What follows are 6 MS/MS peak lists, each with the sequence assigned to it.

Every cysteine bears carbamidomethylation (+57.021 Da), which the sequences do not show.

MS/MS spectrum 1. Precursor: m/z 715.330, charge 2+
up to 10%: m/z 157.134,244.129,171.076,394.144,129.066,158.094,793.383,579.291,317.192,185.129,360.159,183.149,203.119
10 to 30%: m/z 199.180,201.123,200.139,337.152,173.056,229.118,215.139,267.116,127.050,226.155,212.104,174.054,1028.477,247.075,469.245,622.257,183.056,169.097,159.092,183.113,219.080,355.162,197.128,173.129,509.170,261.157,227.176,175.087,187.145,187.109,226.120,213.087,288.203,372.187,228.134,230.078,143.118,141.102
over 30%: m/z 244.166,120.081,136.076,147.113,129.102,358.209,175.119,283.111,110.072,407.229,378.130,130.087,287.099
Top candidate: GDNIDFDMLYPK isolated at M+2 99%
Peak annotations: imm F 120.081, y1-H2O 129.102, y1-NH3 130.087, imm Y 136.076, y1 147.113, b2 173.056, y2-H2O 226.155, y2 244.166, b3 287.099, internal DML 360.159, internal DFD 378.130, internal FDM 394.144, y3 407.229, internal DFDM 509.170, y8 1028.477

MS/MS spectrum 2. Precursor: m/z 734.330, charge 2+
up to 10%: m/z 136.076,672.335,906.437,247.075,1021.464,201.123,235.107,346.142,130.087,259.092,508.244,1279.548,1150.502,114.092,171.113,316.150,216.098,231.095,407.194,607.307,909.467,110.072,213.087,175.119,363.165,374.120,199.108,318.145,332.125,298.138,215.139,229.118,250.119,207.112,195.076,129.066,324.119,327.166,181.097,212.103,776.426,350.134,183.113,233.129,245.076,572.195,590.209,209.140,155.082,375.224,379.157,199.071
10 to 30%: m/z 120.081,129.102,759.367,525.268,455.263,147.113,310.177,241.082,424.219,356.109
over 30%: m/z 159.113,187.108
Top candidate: SVEEDFSFTNYK isolated at M+2 99%
Peak annotations: imm F 120.081, y1-H2O 129.102, y1-NH3 130.087, imm Y 136.076, y1 147.113, a2 159.113, b2 187.108, internal VE-CO 201.123, internal FS-CO 207.112, internal TN 216.098, internal VE 229.118, internal FS 235.107, internal EE-H2O 241.082, internal ED 245.076, internal EE 259.092, b3-H2O 298.138, y2 310.177, b3 316.150, internal DFS-H2O 332.125, internal DFS 350.134, internal EED-H2O 356.109, internal FTN 363.165, internal EED 374.120, y3-NH3 407.194, y3 424.219, y4-NH3 508.244, y4 525.268, y5 672.335, y6 759.367, y7 906.437, y8 1021.464, y9 1150.502, y10 1279.548

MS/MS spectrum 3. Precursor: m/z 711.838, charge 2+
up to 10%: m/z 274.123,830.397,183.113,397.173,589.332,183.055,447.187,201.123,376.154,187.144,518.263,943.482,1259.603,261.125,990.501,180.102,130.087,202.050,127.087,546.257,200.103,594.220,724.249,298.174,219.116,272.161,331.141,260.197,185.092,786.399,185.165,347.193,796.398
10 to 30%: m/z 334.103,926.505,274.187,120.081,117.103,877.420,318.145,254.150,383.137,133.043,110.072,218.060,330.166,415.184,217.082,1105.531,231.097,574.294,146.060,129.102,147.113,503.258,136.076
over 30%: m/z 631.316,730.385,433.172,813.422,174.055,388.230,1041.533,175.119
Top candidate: VW(+31.99)DLM(+15.99)VGADNVR 90%
Peak annotations: y1 175.119, y2 274.187, b2 318.145, internal DLM(+15.99) 376.154, y3 388.230, b3 433.172, internal W(+31.99)DL 447.187, y4 503.258, a4 518.263, b4 546.257, y5 574.294, internal W(+31.99)DLM(+15.99) 594.220, y6 631.316, y7 730.385, y8-CH4SO 813.422, y8 877.420, y9-CH4SO 926.505, y9 990.501, y10-CH4SO 1041.533, y10 1105.531, y11-CH4SO 1259.603

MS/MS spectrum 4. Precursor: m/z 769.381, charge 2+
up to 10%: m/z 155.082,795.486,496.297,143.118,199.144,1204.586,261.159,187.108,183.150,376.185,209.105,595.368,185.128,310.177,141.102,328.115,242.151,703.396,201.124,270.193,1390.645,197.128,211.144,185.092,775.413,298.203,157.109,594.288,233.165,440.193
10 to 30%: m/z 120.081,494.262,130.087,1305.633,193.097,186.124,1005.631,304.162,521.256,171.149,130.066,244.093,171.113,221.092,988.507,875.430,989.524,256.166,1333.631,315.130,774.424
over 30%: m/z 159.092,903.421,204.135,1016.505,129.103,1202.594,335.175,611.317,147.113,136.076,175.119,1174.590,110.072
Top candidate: RLPEDYEIWMGK isolated at M+1 99%
Peak annotations: y1-H2O 129.103, y1-NH3 130.087, imm Y 136.076, y1 147.113, imm W 159.092, internal LP-CO 183.150, y2-H2O 186.124, y2-NH3 187.108, y2 204.135, internal LP 211.144, b2 270.193, y3 335.175, y4 521.256, b5-NH3 594.288, b5 611.317, a7 875.430, b7 903.421, a8 988.507, b8 1016.505, a9 1174.590, b9 1202.594, a10 1305.633, b10 1333.631, b11 1390.645

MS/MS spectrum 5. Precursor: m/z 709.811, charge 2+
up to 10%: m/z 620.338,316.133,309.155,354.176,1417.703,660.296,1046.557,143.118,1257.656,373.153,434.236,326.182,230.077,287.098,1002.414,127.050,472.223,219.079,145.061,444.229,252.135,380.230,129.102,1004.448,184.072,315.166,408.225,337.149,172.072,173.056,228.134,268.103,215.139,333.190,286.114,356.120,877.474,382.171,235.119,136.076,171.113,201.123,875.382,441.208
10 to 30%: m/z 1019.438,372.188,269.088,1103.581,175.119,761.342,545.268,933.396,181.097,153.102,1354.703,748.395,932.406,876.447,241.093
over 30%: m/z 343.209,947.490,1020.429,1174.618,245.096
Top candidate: GN(+0.98)GGISGNTDSDPAR 95%
Peak annotations: a2 145.061, b2 173.056, y1 175.119, internal GGI 228.134, b3 230.077, b4-H2O 269.088, b4 287.098, internal GGIS 315.166, y3-NH3 326.182, y3 343.209, internal ISGN 372.188, b5-H2O 382.171, y4-NH3 441.208, y5 545.268, y6 660.296, y7 761.342, y8 875.382, y9 932.406, y10-NH3 1002.414, y10 1019.438

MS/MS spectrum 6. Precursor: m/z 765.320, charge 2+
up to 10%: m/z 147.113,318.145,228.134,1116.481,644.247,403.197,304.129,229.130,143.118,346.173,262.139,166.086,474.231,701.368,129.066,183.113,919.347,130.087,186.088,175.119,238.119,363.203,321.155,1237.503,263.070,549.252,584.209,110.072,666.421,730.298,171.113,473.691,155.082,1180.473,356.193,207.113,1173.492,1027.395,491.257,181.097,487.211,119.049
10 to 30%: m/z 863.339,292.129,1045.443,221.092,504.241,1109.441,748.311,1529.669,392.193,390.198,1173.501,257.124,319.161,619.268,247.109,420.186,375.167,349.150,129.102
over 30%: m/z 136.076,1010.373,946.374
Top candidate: GAYGAVM(+15.99)DEDNAGDK isolated at M+1 99%
Peak annotations: b2 129.066, y1-H2O 129.102, y1-NH3 130.087, imm Y 136.076, internal AV-CO 143.118, y1 147.113, internal AV 171.113, internal NA 186.088, internal YG 221.092, internal GAV 228.134, internal VM(+15.99) 247.109, y2 262.139, internal M(+15.99)D 263.070, b3 292.129, y3 319.161, a4 321.155, b4 349.150, internal GAVM(+15.99) 375.167, y4 390.198, a5 392.193, b5 420.186, y5-NH3 487.211, y5 504.241, y6 619.268, y7-H2O 730.298, y7 748.311, y8 863.339, y9-CH4SO 946.374, y9 1010.373, y10-CH4SO 1045.443, y10 1109.441, y11-CH4SO 1116.481, y12-CH4SO 1173.501, y11 1180.473, y12 1237.503

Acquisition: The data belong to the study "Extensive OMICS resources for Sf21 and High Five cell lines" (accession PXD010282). Species listed for the study: Spodoptera frugiperda and Trichoplusia ni. Enzymatic digestion was performed using trypsin. Fragments with a clear isotope pattern were recalculated as singly charged ions.